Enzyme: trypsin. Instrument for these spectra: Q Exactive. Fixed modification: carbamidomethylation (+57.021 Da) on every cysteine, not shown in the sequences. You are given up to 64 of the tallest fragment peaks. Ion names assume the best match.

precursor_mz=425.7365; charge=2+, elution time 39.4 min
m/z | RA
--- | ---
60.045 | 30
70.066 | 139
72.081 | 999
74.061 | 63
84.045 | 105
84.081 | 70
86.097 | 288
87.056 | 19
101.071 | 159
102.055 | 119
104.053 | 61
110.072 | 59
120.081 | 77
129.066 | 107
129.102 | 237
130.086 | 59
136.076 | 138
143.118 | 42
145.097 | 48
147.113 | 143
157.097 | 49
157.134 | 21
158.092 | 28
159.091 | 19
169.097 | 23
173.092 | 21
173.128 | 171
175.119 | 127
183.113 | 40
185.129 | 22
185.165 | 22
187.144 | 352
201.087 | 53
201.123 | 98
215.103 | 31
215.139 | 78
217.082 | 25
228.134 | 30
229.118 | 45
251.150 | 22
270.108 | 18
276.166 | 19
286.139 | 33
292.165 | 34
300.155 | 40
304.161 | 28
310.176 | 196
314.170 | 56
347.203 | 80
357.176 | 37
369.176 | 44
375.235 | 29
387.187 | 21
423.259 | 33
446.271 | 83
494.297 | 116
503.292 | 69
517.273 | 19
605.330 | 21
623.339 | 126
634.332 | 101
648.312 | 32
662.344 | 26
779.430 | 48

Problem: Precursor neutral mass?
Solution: With 1.00728 as the proton mass, (m/z − 1.00728) × 2 = 849.458 Da.

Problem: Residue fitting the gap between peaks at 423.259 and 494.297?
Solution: The distance between the peaks is 71.038, which fits the residue mass of alanine (A), 71.037.

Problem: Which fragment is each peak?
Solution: imm(V) (72.08), imm(L/I) (86.10), y1-H2O (129.10), y2 (310.18), a2 (101.07), y1 (147.11), imm(Y) (136.08), y5 (623.34), imm(E) (102.06), y4 (494.30), b2 (129.07), imm(E-H2O) (84.05), int VE-CO (201.12), imm(K-NH3) (84.08), y1-NH3 (130.09), int EAL (314.17), int EA (201.09), int GV (157.10), y7 (779.43), int VE (229.12), int VEA (300.16), b4 (357.18), y2-H2O (292.17), y3 (423.26), int GVE (286.14), b3 (228.13), int AL (185.13), int EA-CO (173.09), y5-H2O (605.33), int AL-CO (157.13)

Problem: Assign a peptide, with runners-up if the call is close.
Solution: AGVEALYK, confident, 99%

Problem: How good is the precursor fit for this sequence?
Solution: From the calculated m/z, 425.7371, an error of -1.4 ppm follows.

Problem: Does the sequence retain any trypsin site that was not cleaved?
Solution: Missed cleavages: none.

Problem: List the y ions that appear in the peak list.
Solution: y1, y2, y3, y4, y5 and y7.

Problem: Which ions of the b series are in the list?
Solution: b2, b3 and b4.